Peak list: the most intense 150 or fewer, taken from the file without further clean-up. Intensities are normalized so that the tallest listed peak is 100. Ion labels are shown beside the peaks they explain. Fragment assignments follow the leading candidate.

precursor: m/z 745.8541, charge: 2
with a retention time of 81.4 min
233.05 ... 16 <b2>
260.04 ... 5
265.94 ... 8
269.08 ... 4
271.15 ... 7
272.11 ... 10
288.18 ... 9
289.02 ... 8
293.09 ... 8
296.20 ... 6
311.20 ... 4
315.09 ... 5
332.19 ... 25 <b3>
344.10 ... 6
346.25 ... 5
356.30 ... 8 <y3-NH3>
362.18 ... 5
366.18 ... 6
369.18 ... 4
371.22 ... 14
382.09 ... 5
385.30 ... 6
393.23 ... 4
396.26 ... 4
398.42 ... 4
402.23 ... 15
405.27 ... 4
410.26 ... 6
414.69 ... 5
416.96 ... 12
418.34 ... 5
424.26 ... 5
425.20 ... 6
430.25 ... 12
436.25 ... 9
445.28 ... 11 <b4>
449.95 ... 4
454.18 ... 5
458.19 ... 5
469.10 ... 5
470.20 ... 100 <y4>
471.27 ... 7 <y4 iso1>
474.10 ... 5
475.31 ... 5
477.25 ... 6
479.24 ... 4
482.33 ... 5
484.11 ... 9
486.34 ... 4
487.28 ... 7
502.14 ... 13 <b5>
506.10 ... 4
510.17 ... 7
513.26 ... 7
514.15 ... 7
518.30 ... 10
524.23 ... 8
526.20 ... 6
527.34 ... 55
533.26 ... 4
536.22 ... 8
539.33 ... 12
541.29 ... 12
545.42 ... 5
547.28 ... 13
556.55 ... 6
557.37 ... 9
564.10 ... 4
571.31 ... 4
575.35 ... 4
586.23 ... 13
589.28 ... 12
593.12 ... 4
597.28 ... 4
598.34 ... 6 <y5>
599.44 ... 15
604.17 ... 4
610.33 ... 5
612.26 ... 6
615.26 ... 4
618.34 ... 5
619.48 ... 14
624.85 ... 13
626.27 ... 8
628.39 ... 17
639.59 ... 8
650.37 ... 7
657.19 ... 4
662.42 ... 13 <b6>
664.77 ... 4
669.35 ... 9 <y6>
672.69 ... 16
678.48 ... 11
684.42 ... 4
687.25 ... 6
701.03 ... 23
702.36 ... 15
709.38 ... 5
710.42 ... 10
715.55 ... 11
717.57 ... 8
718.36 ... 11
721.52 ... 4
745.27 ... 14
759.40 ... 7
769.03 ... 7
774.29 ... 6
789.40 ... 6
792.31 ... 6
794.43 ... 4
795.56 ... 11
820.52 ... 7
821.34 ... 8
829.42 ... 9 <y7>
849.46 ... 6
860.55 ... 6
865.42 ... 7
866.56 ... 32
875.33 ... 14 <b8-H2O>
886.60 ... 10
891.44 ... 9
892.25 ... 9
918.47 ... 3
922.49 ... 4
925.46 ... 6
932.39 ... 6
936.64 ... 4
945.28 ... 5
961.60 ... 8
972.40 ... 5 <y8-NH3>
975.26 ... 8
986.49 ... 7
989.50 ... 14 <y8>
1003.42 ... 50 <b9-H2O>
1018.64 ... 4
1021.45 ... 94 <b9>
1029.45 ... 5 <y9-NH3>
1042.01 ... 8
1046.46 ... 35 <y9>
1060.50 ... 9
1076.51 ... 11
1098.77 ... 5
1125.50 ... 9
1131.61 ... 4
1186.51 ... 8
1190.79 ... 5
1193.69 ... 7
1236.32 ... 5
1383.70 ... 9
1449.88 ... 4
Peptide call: TMVLGC(+57.02)C(+57.02)AQPPTR (0.99)
Mass error: +6.5 ppm
Intensity explained: 30%
Bond coverage: 8 of 12
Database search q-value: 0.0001
Precursor neutral mass: 1489.694 Da
Order taken from the database: T1-M2, P10-R13

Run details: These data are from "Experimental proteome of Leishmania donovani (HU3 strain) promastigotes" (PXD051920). The biological material was derived from Leishmania donovani. Deep proteome profiling of Leishmania donovani HU3 promastigotes used for proteogenomic re-annotation of the genome, including new protein-coding genes, N-terminal extensions and post-translational modifications. A single cultured sample was digested by different procedures (S-Trap or in-gel, trypsin or chymotrypsin) and analysed by LC-MS/MS; there are no experimental groups. Peptides were produced with trypsin as the protease. Tandem mass spectra were obtained on LTQ Orbitrap Velos. The fragment scans are low resolution (about ±0.5 m/z).